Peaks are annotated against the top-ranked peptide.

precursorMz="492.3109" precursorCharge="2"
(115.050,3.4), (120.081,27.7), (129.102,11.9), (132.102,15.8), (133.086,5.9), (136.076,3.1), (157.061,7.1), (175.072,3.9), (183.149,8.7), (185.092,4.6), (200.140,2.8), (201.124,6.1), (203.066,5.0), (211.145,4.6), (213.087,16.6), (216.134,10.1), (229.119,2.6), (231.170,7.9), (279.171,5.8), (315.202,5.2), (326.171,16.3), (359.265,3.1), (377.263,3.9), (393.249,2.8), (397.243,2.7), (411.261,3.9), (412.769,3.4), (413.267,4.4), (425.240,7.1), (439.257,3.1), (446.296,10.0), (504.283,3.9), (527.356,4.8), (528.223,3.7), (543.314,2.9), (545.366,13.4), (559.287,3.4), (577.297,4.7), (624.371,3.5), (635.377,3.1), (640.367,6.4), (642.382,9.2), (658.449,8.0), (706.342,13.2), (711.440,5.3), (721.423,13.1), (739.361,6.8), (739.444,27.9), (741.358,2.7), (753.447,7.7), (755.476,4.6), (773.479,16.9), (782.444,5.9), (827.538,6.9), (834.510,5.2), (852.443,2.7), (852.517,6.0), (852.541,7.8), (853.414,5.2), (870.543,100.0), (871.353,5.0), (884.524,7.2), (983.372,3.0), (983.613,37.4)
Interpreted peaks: 132.102 -> y1 +L, 231.170 -> y2 +V, 359.265 -> y3 +K, 446.296 -> y4 +S, 545.366 -> y5 +V, 658.449 -> y6 +I, 773.479 -> y7 +D, 211.145 -> b2 +LP, 326.171 -> b3 +D, 439.257 -> b4 +I, 753.447 -> b7 +VSK, 852.517 -> b8 +V, 527.356 -> y5-H2O, 755.476 -> y7-H2O, 834.510 -> b8-H2O, 183.149 -> a2, 411.261 -> a4, 983.613 -> parent, 185.092 -> internal PD-CO, 201.124 -> internal DI-CO, 213.087 -> internal PD, 216.134 -> internal SK, 229.119 -> internal DI, 315.202 -> internal VSK, 425.240 -> internal PDIV, 640.367 -> internal PDIVSK
First choice: LPDIVSKVL [near certain]
Modifications: none
Formula: C46H82N10O13
Theoretical neutral mass: 982.6063 Da
Matched intensity: 41%
Bond coverage: 7 of 8
Taxon: Homo sapiens

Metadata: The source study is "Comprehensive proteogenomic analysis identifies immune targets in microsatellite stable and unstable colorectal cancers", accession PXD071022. The sample comes from Homo sapiens. Recorded for this sample: material: primary tumor tissue (large intestine); clinical group: colorectal adenocarcinoma; extract: HLA class I peptides (W6/32 immunoprecipitation). No digest: the peptides were measured without adding a protease. Spectrometer: Orbitrap Ascend.